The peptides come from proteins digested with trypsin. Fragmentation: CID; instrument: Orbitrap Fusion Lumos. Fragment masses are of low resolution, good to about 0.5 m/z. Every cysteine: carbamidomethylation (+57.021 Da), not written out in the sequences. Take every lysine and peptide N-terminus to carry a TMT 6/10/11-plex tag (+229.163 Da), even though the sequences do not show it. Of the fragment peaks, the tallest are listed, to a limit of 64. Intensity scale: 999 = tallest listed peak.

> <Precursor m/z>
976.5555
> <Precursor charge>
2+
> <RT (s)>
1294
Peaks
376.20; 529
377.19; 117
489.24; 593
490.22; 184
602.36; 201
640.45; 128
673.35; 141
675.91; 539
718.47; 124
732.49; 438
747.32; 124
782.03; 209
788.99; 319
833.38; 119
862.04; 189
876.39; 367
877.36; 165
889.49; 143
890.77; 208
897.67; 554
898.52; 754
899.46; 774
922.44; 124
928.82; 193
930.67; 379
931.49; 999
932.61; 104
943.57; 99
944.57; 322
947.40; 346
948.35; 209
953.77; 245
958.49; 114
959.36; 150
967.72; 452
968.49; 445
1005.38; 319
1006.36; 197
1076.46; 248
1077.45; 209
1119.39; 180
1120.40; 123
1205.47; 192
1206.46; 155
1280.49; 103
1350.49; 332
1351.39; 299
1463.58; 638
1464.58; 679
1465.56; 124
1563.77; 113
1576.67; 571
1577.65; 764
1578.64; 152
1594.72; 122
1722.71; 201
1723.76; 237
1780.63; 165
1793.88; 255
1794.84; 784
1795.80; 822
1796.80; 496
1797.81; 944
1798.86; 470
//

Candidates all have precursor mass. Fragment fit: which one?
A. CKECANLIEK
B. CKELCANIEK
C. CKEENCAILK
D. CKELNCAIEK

C fits best. Match counts for b and y ions: 8 for A, 9 for B, 20 for C and 8 for D.

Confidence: very high, 99%
Identified fragments:
y1: 376.20
y1 isotope: 377.19
y2: 489.24
y2 isotope: 490.22
y3: 602.36
b6 2+: 640.45
y4: 673.35
b7 2+: 675.91
b8 2+: 732.49
b2: 747.32
y9 2+: 782.03
b9 2+: 788.99
y5: 833.38
b3: 876.39
b3 isotope: 877.36
y6: 947.40
y6 isotope: 948.35
precursor-H2O 2+: 967.72
b4: 1005.38
b4 isotope: 1006.36
y7: 1076.46
y7 isotope: 1077.45
b5: 1119.39
b5 isotope: 1120.40
y8: 1205.47
y8 isotope: 1206.46
b7: 1350.49
b7 isotope: 1351.39
b8: 1463.58
b8 isotope: 1464.58
b9: 1576.67